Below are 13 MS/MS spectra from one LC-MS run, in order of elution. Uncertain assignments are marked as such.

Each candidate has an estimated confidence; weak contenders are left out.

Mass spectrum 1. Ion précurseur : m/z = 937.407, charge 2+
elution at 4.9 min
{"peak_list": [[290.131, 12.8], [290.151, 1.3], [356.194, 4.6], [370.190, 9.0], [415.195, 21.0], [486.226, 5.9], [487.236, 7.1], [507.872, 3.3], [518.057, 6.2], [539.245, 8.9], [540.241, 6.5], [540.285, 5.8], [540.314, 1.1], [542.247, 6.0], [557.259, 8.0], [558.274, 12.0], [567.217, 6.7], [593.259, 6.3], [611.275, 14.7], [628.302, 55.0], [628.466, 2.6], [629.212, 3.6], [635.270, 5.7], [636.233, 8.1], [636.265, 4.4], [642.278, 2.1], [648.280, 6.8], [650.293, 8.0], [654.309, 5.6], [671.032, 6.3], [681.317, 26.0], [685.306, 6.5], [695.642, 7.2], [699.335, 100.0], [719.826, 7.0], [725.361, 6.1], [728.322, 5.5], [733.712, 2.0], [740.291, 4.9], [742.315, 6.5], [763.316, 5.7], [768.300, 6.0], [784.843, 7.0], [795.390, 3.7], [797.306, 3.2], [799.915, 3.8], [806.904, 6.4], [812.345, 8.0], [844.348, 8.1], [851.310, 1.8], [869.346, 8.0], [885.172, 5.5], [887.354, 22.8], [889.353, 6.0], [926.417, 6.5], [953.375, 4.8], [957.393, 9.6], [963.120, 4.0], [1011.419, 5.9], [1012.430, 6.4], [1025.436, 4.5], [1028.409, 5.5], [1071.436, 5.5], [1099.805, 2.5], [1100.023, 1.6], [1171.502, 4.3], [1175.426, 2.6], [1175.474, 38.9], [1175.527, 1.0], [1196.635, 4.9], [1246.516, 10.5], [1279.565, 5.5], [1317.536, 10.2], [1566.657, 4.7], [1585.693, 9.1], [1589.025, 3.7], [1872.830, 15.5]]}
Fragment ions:
- y3 +PSS, 290.131
- y7, 648.280
- y12, 1175.474
- y13 +A, 1246.516
- y14 +A, 1317.536
- b5, 415.195
- b6 +A, 486.226
- b7 +A, 557.259
- b8 +A, 628.302
- b9 +A, 699.335
- b7-H2O, 539.245
- b9-H2O, 681.317
- b15-H2O, 1279.565
- b18-H2O, 1566.657
Sequence: (+57.02)-GASAAAAAAPDNSNAASEPSS, 35% or anything else, 65%

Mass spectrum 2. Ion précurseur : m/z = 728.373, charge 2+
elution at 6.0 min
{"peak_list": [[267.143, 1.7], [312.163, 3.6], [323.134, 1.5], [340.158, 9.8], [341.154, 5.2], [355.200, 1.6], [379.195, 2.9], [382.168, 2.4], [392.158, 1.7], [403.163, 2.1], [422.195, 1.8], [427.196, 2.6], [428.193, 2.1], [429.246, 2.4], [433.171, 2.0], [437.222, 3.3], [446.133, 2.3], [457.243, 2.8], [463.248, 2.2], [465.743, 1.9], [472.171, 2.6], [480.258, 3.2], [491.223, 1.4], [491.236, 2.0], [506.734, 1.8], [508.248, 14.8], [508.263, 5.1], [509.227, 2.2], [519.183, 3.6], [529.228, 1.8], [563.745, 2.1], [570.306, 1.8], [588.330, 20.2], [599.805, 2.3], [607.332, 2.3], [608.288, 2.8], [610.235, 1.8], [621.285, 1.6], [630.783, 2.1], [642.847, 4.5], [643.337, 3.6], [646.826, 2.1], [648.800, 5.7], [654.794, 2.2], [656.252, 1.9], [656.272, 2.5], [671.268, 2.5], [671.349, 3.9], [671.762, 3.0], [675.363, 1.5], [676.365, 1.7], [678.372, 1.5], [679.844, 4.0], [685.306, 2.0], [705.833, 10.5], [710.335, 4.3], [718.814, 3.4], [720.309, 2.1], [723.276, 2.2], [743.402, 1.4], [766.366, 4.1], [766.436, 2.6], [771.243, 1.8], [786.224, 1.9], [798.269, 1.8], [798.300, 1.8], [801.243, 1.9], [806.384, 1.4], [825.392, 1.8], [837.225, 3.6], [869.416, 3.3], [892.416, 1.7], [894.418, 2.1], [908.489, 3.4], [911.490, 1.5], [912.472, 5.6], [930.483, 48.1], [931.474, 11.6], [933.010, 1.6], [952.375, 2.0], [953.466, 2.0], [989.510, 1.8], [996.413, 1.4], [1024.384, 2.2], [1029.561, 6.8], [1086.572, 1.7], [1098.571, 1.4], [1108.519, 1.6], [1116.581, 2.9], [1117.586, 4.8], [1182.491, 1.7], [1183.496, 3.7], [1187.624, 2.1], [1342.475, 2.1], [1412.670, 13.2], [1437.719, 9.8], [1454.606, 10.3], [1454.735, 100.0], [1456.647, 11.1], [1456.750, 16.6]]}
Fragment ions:
- y6, 588.330
- y7 +S, 675.363
- y10 +PSA, 930.483
- y10++, 465.743
- y11 +V, 1029.561
- y12 +S, 1116.581
- y13 +A, 1187.624
- y14++ +P, 642.847
- y15++ +G, 671.349
- b4, 340.158
- b5 +S, 427.196
- b8 +VPS, 710.335
- y10-H2O, 912.472
- y12-H2O, 1098.571
- b6-H2O, 508.248
- a4, 312.163
Sequence: (+57.02)-GGPASVPSASPGTSVK, 85% or anything else, 15%
Bond coverage: 9 of 15

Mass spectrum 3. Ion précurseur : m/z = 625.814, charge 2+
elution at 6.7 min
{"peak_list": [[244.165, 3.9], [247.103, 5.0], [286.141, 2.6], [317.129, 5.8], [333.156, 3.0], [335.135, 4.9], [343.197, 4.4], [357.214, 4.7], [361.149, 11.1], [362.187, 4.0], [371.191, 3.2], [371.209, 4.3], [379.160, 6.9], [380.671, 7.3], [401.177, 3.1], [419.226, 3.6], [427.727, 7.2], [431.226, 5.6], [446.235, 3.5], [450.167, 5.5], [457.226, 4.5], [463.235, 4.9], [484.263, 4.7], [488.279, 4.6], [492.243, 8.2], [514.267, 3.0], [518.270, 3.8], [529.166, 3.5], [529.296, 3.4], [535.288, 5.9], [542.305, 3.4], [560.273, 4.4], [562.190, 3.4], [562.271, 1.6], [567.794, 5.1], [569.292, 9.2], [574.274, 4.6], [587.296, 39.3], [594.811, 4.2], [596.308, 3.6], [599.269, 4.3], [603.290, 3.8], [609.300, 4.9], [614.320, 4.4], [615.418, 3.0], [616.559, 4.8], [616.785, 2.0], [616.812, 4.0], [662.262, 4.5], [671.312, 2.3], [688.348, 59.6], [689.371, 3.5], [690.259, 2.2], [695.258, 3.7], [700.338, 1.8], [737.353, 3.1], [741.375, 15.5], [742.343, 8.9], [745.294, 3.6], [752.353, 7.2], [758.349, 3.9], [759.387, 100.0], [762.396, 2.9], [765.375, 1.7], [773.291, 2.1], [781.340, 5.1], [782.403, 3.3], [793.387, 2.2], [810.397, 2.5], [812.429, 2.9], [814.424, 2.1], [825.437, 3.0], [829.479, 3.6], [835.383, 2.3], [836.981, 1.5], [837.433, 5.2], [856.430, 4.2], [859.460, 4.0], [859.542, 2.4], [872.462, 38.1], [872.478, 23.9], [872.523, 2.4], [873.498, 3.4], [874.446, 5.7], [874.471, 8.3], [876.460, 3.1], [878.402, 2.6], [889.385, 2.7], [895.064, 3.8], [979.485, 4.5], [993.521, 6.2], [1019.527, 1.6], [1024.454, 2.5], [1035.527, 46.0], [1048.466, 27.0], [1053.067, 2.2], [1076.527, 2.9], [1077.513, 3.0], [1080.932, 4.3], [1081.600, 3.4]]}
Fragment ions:
- y4, 587.296
- y5 +T, 688.348
- y6 +A, 759.387
- y7 +L, 872.478
- y8 +Y, 1035.527
- y8++, 518.270
- b3 +(+57.02)-GTY, 379.160
- b4 +L, 492.243
- b9, 1076.527
- y4-H2O, 569.292
- y6-H2O, 741.375
- y6-H2O++, 371.191
- y7-H2O++, 427.727
- y9-NH3++, 560.273
- b3-H2O, 361.149
- b7-H2O, 793.387
- precursor-H2O++, 616.812
Sequence: (+57.02)-GTYLATFHQR, 55% or anything else, 45%

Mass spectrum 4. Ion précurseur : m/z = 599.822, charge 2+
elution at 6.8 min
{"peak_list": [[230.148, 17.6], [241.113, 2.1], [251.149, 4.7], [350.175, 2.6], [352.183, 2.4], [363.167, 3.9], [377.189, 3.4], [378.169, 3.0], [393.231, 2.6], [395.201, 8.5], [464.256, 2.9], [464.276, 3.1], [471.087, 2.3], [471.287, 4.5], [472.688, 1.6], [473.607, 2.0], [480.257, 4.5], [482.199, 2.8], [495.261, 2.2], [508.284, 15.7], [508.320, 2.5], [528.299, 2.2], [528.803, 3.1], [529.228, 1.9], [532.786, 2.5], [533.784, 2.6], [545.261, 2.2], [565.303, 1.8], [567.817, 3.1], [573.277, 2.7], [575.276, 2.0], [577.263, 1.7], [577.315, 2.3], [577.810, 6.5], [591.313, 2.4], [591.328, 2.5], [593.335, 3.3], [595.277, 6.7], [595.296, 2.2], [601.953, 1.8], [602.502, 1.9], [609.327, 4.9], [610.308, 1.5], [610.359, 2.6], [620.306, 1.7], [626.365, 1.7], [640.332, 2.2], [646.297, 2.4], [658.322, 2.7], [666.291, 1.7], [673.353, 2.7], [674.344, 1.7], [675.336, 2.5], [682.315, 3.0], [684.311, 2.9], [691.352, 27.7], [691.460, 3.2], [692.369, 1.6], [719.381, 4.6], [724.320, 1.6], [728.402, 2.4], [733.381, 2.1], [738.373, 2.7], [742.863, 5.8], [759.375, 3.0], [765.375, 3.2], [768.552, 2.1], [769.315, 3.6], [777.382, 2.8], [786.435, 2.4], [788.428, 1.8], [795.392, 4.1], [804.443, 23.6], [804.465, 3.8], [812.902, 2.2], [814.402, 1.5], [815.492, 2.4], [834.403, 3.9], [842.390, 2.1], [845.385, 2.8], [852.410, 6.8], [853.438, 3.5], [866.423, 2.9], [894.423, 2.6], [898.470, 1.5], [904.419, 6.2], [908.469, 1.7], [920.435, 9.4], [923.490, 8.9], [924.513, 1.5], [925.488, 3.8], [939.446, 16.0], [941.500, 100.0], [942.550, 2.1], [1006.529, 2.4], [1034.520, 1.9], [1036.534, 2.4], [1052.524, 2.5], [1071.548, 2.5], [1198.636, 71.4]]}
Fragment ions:
- y6, 691.352
- y7 +L, 804.443
- y8 +H, 941.500
- b3 +(+57.02)-SIH, 395.201
- b4 +L, 508.284
- b5 +T, 609.327
- b7 +QD, 852.410
- b8 +S, 939.446
- b9 +L, 1052.524
- y5-NH3, 573.277
- y6-H2O, 673.353
- y6-NH3, 674.344
- y7-H2O, 786.435
- y8-H2O, 923.490
- b3-H2O, 377.189
- b5-H2O, 591.328
- b6-H2O, 719.381
- b7-H2O, 834.403
- b9-H2O, 1034.520
- a2, 230.148
- precursor-NH3++, 591.313
- precursor, 1198.636
- int IH, 251.149
Sequence: (+57.02)-SIHLTQDSLK, 60% or anything else, 40%

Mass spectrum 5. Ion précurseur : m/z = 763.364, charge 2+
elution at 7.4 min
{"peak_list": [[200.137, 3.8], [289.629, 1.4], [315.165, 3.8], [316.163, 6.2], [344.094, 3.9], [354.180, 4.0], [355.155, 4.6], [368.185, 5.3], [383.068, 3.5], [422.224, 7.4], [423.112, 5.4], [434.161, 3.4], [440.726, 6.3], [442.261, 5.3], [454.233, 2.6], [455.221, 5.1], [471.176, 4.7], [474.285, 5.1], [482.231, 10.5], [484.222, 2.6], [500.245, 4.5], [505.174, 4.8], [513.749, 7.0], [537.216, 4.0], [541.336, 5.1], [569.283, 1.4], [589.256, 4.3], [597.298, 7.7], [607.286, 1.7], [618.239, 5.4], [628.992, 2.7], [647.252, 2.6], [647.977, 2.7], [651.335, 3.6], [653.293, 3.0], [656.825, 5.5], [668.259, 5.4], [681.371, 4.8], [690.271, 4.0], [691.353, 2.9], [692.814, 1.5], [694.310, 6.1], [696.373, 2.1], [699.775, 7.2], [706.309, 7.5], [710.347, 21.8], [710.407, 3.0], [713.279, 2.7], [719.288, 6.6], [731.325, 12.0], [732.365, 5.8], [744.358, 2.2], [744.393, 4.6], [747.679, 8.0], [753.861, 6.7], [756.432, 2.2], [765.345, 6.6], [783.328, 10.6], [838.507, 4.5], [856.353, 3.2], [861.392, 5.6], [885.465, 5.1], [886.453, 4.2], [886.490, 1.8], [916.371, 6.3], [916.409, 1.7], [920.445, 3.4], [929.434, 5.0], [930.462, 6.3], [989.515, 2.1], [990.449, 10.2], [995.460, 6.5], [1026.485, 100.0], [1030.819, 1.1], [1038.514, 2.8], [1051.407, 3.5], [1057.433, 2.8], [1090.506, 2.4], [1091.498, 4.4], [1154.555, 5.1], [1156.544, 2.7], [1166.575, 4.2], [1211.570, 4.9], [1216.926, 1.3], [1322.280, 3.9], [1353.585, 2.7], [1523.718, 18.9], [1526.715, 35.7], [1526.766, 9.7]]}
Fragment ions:
- y8, 929.434
- y9 +P, 1026.485
- y9++, 513.749
- y10 +Q, 1154.555
- y11 +G, 1211.570
- b3 +(+57.02)-GLS, 315.165
- b5 +GQ, 500.245
- b6 +P, 597.298
- b4-H2O, 354.180
- b5-H2O, 482.231
- a2, 200.137
Sequence: (+57.02)-GLSGQPPEGC(+57.02)EIPK, 30% or anything else, 70%

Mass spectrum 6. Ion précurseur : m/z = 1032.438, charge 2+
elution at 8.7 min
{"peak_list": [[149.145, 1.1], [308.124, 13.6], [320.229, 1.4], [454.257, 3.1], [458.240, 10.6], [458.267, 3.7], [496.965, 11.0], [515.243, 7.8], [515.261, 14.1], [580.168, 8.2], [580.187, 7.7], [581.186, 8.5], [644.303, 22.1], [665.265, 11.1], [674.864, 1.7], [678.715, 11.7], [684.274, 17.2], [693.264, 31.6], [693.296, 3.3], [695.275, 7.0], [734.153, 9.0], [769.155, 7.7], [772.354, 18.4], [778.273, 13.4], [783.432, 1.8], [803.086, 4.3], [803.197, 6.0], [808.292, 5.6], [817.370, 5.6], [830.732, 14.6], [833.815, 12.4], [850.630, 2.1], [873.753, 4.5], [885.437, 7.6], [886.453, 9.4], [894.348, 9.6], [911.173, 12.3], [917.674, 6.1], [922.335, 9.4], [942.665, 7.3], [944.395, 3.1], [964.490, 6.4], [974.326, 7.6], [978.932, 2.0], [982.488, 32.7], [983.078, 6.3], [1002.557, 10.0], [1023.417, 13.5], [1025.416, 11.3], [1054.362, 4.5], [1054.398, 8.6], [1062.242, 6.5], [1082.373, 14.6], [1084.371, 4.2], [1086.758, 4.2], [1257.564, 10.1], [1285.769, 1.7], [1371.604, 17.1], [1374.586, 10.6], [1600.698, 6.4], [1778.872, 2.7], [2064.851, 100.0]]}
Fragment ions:
- y4, 458.240
- y5 +G, 515.261
- y6 +E, 644.303
- y7 +Q, 772.354
- y8 +L, 885.437
- y9 +P, 982.488
- y12 +DNC(+57.02), 1371.604
- b4, 580.187
- b5 +I, 693.264
- b6 +D, 808.292
- b7 +N, 922.335
- b8 +C(+57.02), 1082.373
- y9-H2O, 964.490
- a2, 308.124
- a7, 894.348
- precursor-H2O++, 1023.417
Sequence: (+57.02)-YDEDIDNC(+57.02)PLQEGPGER, 70% or anything else, 30%

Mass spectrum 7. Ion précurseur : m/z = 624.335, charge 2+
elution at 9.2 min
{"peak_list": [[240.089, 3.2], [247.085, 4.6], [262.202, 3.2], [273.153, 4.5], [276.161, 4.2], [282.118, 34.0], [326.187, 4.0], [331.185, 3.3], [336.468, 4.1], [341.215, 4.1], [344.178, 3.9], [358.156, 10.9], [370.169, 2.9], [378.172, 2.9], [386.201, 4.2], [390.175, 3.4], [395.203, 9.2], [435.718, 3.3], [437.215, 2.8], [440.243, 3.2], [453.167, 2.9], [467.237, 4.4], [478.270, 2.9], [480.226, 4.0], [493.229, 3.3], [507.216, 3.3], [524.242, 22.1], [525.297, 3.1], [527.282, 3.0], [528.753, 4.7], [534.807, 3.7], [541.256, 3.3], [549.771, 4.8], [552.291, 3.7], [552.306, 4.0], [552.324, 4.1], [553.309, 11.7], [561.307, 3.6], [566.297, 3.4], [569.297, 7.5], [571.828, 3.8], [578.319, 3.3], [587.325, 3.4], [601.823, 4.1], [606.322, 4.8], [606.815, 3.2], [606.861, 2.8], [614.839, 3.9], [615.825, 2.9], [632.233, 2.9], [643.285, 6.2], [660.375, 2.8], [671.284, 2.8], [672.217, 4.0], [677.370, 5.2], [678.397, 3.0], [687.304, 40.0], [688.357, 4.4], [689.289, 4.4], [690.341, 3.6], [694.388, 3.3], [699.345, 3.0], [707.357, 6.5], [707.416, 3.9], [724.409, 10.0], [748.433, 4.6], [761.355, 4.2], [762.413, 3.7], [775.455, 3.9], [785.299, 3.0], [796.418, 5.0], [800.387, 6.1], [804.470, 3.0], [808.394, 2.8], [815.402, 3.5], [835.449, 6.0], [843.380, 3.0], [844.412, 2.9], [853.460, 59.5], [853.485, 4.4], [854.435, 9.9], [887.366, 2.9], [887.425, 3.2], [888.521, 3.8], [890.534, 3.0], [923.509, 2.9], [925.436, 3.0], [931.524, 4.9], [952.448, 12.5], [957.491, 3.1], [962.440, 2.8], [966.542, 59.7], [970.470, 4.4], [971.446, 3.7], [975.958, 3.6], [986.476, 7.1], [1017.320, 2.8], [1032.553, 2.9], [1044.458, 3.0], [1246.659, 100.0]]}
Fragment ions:
- y7, 853.460
- y8 +L, 966.542
- y9++ +H, 552.306
- b2 +(+57.02)-SH, 282.118
- b3 +L, 395.203
- b4 +E, 524.242
- b5 +Y, 687.304
- b6 +L, 800.387
- b7 +S, 887.425
- y7-H2O, 835.449
- int EYLS, 493.229
Sequence: (+57.02)-SHLEYLSTLK, 80% or SH(+57.02)LEYLSTLK, 5% or anything else, 15%

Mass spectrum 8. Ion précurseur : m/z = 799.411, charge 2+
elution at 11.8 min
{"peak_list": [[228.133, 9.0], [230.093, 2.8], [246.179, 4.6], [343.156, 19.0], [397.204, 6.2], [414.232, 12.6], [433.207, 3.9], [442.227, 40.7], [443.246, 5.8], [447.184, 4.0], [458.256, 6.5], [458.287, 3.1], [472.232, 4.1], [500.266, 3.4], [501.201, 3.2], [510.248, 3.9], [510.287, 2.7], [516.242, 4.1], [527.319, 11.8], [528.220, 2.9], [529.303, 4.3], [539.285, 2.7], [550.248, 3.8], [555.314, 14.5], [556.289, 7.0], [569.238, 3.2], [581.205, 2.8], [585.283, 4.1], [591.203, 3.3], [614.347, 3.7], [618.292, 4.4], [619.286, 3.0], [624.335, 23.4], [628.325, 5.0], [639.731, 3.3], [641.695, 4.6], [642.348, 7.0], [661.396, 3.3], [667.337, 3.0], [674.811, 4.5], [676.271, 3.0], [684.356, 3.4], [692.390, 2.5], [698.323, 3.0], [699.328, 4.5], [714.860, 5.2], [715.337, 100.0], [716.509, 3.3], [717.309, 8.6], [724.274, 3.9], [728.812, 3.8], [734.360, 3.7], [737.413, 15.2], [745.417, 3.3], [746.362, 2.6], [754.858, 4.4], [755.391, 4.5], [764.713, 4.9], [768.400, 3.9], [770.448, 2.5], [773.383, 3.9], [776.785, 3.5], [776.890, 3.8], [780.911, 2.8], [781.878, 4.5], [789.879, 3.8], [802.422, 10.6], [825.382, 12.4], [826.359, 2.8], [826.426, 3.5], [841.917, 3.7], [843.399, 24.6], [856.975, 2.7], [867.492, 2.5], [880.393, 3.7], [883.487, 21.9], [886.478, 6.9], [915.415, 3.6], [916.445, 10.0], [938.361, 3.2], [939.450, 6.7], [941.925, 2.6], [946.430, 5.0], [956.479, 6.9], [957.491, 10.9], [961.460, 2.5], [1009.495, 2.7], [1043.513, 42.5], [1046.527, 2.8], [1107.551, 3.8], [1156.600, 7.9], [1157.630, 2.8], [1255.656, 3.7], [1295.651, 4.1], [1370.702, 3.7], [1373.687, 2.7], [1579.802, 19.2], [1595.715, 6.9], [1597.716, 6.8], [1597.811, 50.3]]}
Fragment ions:
- y2 +VK, 246.179
- y4 +PD, 458.256
- y5 +C(+57.02), 618.292
- y6 +P, 715.337
- y7 +Q, 843.399
- y8 +I, 956.479
- y9 +S, 1043.513
- y10 +I, 1156.600
- y11 +V, 1255.656
- y11++, 628.325
- y12 +D, 1370.702
- b2 +(+57.02)-LG, 228.133
- b3 +D, 343.156
- b4 +V, 442.227
- b5 +I, 555.314
- b6 +S, 642.348
- b8 +IQ, 883.487
- y6-NH3, 698.323
- y7-H2O, 825.382
- y7-NH3, 826.359
- y8-NH3, 939.450
- b6-H2O, 624.335
- b7-H2O, 737.413
- a4, 414.232
- a5, 527.319
- a6, 614.347
- precursor, 1597.811
- int PC(+57.02)PDV, 569.238
Sequence: (+57.02)-LGDVISIQPC(+57.02)PDVK, 75% or anything else, 25%

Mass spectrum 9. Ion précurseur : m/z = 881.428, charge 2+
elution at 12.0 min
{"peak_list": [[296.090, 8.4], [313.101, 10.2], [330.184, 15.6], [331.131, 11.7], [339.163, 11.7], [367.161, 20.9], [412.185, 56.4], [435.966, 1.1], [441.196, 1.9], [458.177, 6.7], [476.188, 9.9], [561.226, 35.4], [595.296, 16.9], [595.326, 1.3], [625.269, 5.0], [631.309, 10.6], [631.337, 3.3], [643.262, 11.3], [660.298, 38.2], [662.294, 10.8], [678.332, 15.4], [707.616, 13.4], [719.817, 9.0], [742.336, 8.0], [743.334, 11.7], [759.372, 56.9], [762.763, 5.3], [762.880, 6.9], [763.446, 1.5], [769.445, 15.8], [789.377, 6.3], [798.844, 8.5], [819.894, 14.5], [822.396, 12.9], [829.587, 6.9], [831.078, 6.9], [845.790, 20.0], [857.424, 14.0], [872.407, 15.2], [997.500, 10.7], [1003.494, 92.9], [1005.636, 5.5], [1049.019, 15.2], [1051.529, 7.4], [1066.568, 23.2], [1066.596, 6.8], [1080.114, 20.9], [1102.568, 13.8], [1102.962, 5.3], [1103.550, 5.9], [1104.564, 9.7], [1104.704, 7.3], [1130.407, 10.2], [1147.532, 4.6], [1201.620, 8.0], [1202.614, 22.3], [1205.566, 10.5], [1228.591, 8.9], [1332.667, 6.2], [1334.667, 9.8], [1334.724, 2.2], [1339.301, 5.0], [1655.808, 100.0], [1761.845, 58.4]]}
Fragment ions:
- y9, 1003.494
- y10 +V, 1102.568
- y11 +V, 1201.620
- y12 +M, 1332.667
- b3 +(+57.02)-GES, 331.131
- b5 +VM, 561.226
- b6 +V, 660.298
- b7 +V, 759.372
- b4-H2O, 412.185
- precursor, 1761.845
- int VMV, 330.184
Sequence: (+57.02)-GESVMVVPTLSEEEAK, 40% or anything else, 60%

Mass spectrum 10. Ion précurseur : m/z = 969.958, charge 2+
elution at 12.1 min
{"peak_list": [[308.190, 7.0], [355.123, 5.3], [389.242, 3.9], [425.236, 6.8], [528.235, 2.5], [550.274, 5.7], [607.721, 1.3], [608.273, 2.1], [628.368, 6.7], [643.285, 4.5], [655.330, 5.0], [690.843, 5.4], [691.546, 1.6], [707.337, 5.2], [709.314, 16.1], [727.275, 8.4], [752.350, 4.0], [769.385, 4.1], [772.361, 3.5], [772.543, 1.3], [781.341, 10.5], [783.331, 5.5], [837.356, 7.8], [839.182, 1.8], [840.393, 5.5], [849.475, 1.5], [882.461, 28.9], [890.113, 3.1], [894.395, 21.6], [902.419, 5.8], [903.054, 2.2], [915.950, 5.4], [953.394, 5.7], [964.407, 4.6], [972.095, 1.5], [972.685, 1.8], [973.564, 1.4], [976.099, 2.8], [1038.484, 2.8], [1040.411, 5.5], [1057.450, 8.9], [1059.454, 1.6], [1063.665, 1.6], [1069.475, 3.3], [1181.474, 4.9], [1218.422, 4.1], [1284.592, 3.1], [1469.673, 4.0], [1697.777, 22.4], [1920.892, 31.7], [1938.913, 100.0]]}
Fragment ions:
- y5, 709.314
- y7 +NA, 894.395
- y8 +Y, 1057.450
- y10 +NI, 1284.592
- y12 +GQ, 1469.673
- y14 +LD, 1697.777
- b6, 655.330
- b7 +N, 769.385
- b8 +I, 882.461
- y8-NH3, 1040.411
- y14-H2O++, 840.393
- b7-NH3, 752.350
- precursor, 1938.913
Sequence: (+57.02)-LALDGQNIYNAC(+57.02)C(+57.02)TLR, 40% or anything else, 60%

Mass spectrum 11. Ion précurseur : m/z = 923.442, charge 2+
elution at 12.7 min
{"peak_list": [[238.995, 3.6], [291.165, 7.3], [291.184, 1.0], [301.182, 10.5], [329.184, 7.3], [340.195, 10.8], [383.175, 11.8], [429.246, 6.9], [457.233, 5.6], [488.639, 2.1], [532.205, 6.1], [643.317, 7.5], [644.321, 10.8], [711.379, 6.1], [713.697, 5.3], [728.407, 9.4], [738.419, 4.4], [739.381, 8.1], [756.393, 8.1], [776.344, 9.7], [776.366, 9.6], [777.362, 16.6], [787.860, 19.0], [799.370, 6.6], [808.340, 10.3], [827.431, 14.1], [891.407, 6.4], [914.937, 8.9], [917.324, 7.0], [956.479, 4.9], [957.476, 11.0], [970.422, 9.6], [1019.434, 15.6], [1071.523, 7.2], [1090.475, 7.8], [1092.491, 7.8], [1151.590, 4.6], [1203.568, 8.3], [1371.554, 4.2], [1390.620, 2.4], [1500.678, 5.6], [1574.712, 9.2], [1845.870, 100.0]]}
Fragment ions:
- y3 +GSK, 291.165
- y7, 776.366
- y9 +EN, 1019.434
- y10 +A, 1090.475
- y11 +I, 1203.568
- y14 +GQW, 1574.712
- y14++, 787.860
- b3 +(+57.02)-TLG, 329.184
- b4 +Q, 457.233
- b5 +W, 643.317
- b6 +I, 756.393
- b7 +A, 827.431
- b8 +E, 956.479
- y13-NH3, 1500.678
- b6-NH3, 739.381
- a3, 301.182
- a6, 728.407
- precursor-NH3++, 914.937
- precursor, 1845.870
Sequence: (+57.02)-TLGQWIAENPDC(+57.02)LGSK, 70% or anything else, 30%

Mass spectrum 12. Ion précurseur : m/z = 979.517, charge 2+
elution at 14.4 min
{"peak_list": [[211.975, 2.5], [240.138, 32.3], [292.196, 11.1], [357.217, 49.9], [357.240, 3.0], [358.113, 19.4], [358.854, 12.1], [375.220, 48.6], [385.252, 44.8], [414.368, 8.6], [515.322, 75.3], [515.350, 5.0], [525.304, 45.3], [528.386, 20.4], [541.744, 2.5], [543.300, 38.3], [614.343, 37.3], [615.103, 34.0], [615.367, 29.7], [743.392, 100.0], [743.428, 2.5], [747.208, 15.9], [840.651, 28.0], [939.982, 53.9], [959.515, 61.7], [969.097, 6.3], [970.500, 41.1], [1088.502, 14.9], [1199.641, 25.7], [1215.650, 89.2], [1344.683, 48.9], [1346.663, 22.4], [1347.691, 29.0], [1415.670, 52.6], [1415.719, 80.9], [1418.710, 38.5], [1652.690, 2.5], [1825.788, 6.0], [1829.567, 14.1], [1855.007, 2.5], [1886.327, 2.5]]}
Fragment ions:
- y3 +IPR, 385.252
- y11, 1215.650
- y12 +E, 1344.683
- y13 +A, 1415.719
- b3 +(+57.02)-VTV, 357.217
- b5 +SV, 543.300
- b6 +A, 614.343
- b7 +E, 743.392
- b2-H2O, 240.138
- b5-H2O, 525.304
- precursor-H2O++, 970.500
Sequence: (+57.02)-VTVSVAEPFSSNIANIPR, 40% or anything else, 60%

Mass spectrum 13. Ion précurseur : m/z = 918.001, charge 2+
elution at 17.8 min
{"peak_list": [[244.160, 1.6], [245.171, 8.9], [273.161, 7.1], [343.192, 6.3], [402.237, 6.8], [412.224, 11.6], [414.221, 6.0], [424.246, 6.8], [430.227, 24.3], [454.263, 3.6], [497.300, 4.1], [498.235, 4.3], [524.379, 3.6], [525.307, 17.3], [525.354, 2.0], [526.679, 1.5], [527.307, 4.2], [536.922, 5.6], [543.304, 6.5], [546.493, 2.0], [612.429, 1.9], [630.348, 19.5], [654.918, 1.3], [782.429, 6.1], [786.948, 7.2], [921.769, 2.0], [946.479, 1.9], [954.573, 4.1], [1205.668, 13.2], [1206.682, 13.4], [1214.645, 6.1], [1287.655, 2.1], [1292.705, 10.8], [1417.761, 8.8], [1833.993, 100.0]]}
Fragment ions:
- y11, 1205.668
- y12 +S, 1292.705
- y15++ +ASL, 782.429
- b3 +(+57.02)-TLA, 343.192
- b4 +S, 430.227
- b5 +L, 543.304
- b6 +S, 630.348
- b13, 1417.761
- b4-H2O, 412.224
- b5-H2O, 525.307
- a2, 244.160
- y11 13C, 1206.682
Sequence: (+57.02)-TLASLSPETSLFIIASK, 40% or anything else, 60%

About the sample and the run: Organism of origin: Mus musculus. Experimental condition: method: nanoLC-MS/MS, timsTOF Pro. Digestion was done with trypsin.